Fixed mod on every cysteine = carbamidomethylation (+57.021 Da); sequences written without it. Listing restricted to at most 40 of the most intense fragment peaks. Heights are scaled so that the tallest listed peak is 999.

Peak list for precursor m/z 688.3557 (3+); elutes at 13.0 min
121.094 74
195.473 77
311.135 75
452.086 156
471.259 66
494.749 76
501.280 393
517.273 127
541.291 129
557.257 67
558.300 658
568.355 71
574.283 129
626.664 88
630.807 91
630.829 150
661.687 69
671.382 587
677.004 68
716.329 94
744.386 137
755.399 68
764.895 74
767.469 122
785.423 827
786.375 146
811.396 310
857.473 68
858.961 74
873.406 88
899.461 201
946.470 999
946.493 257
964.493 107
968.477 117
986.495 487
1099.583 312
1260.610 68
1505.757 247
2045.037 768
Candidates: no peptide assigned
Neutral mass: 2062.045 Da

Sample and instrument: The protease here was trypsin. For these measurements the instrument was timsTOF Pro and fragmentation was done by CID.